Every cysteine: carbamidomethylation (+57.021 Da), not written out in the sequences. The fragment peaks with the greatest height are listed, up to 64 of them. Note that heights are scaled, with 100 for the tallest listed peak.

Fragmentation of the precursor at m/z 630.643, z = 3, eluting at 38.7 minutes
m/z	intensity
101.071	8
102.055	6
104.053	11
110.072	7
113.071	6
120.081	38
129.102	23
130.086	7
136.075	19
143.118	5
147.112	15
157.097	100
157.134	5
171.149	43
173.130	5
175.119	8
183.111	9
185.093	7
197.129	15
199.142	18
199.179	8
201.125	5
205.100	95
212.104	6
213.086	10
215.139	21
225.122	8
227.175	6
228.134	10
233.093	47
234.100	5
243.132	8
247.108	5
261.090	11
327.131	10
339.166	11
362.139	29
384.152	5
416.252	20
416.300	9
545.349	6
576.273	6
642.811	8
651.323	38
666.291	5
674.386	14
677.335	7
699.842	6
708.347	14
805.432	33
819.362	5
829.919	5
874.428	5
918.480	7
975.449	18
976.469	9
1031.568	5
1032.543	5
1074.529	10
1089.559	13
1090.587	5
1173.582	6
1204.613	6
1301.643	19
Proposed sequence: TMEINPDNGIMEELRK, 0.99
PTMs: none | Backbone bonds with an ion: 11 of 15 | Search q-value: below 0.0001
Peak assignments:
imm(E)	102.055
imm(M)	104.053
y1-H2O	129.102
y1-NH3	130.086
y1	147.112
a2	205.100
b2	233.093
int(NPD)	327.131
b3	362.139
int(PDNG)	384.152
y3	416.300
y4	545.349
y11-NH3++	642.811
y11++	651.323
y5	674.386
y12-NH3++	699.842
y12++	708.347
y6	805.432
y9	1089.559
y10	1204.613
y11	1301.643

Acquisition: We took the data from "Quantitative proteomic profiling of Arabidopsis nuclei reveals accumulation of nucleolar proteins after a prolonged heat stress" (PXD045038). The analysed material came from Arabidopsis thaliana. Conditions of this sample: strain: Col-0; material: seedling nuclei; time: 15-day-old seedlings; medium: MS medium with 1% sucrose; extract: nuclear protein extract. Proteolysis was carried out with trypsin. Spectra from Q Exactive Plus.